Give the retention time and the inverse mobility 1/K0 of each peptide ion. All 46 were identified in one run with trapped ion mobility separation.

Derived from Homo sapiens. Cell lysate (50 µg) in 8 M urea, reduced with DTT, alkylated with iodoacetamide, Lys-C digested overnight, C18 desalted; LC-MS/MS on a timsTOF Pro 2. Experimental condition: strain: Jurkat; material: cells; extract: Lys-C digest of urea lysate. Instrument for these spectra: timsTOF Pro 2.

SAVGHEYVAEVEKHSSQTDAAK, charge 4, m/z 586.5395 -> 1/K0 0.870, RT 21.4 min
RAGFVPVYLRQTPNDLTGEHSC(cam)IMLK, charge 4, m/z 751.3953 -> 1/K0 1.001, RT 33.6 min
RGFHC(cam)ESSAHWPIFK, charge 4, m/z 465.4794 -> 1/K0 0.813, RT 27.0 min
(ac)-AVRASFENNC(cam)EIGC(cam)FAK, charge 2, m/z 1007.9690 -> 1/K0 1.158, RT 34.0 min
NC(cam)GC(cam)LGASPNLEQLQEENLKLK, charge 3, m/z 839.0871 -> 1/K0 1.054, RT 33.6 min
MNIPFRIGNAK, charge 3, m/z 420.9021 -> 1/K0 0.775, RT 31.7 min
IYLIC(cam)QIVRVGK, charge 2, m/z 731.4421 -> 1/K0 1.042, RT 37.8 min
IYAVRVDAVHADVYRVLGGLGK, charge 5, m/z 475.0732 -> 1/K0 0.831, RT 38.3 min
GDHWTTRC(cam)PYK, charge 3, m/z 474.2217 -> 1/K0 0.771, RT 17.5 min
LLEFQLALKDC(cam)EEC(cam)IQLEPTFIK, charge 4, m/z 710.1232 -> 1/K0 0.937, RT 46.1 min
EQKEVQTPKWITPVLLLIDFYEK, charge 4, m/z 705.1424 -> 1/K0 0.954, RT 54.6 min
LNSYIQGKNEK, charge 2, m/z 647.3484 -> 1/K0 0.967, RT 16.6 min
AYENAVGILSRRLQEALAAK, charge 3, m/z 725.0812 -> 1/K0 0.984, RT 42.4 min
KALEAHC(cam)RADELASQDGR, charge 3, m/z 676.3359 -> 1/K0 0.881, RT 16.5 min
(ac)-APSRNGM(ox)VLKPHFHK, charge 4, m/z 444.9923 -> 1/K0 0.812, RT 14.2 min
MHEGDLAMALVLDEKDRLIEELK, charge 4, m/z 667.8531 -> 1/K0 0.946, RT 44.9 min
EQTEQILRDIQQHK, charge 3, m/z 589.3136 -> 1/K0 0.832, RT 27.4 min
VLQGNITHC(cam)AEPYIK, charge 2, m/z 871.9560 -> 1/K0 1.165, RT 26.7 min
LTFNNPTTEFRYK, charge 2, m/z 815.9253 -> 1/K0 1.083, RT 30.9 min
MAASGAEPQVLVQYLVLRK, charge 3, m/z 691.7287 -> 1/K0 0.947, RT 42.5 min
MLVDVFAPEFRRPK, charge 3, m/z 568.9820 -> 1/K0 0.837, RT 35.6 min
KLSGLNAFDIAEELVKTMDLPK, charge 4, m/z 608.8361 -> 1/K0 0.863, RT 52.4 min
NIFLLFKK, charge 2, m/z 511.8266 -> 1/K0 0.848, RT 37.0 min
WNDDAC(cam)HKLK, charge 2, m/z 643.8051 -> 1/K0 0.960, RT 16.0 min
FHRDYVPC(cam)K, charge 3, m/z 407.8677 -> 1/K0 0.725, RT 16.0 min
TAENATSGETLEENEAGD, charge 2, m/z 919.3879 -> 1/K0 1.086, RT 22.4 min
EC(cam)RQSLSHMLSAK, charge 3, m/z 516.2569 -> 1/K0 0.807, RT 21.6 min
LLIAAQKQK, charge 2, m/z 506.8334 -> 1/K0 0.901, RT 18.5 min
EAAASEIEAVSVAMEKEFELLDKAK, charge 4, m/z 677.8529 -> 1/K0 0.925, RT 50.6 min
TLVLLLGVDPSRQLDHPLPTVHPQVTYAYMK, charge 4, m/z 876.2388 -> 1/K0 1.144, RT 41.8 min
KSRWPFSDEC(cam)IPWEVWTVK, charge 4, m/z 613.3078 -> 1/K0 0.841, RT 43.3 min
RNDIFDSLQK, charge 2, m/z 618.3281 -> 1/K0 0.927, RT 28.4 min
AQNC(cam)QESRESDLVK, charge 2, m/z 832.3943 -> 1/K0 1.080, RT 16.7 min
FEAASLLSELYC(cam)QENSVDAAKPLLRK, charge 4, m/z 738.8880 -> 1/K0 0.951, RT 42.9 min
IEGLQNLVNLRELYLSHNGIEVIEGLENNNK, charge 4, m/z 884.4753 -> 1/K0 1.082, RT 47.2 min
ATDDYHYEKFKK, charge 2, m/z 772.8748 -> 1/K0 1.004, RT 16.4 min
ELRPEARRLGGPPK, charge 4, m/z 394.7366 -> 1/K0 0.776, RT 16.8 min
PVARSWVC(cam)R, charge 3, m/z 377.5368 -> 1/K0 0.755, RT 16.7 min
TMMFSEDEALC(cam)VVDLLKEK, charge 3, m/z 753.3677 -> 1/K0 1.011, RT 47.4 min
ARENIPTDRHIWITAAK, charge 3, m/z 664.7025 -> 1/K0 0.907, RT 24.8 min
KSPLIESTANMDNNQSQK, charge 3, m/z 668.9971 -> 1/K0 0.876, RT 21.5 min
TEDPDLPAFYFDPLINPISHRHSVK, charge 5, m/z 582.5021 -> 1/K0 0.889, RT 40.9 min
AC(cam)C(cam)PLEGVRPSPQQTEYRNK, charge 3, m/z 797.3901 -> 1/K0 0.959, RT 22.5 min
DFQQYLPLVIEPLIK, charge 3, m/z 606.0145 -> 1/K0 0.882, RT 54.2 min
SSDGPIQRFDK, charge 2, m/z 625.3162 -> 1/K0 0.923, RT 21.2 min
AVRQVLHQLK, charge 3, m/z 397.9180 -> 1/K0 0.740, RT 17.7 min